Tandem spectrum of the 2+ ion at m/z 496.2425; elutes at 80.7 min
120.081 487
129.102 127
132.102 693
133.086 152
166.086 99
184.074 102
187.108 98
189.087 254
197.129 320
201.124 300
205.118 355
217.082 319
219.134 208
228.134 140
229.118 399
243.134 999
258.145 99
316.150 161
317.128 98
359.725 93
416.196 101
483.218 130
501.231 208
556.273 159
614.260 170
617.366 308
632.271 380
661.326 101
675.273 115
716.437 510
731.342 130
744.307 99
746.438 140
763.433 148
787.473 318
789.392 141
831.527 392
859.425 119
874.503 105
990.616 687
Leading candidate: SEVQGMVEL
Estimated confidence: confident
Calculated mass: 990.4692 Da
Precursor mass error: +1.3 ppm
Intensity explained: 37%
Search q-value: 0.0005
Protein's organism: Homo sapiens
Observed mass: 990.470 Da
Peak identities: 243.134 y2-H2O+; 132.102 y1+; 632.271 b6+; 217.082 b2+; 189.087 a2+; 501.231 b5+; 614.260 b6-H2O+; 316.150 b3+; 483.218 b5-H2O+; 731.342 b7+; 416.196 int. VQGM; 317.128 int. QGM
Probably co-isolated: KEFLVVASV (2+, m/z 496.29): 205.118 y2+; 258.145 b2+; 617.366 b5+; 716.437 b6+; 787.473 b7+; 874.503 b8+

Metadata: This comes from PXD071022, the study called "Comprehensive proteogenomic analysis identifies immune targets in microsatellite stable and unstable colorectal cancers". Taxonomy: Homo sapiens. Recorded for this sample: material: primary tumor tissue (large intestine); clinical group: colorectal adenocarcinoma; extract: HLA class I peptides (W6/32 immunoprecipitation). A protease was not used on the sample before the peptides were measured. Instrument of acquisition: Orbitrap Ascend.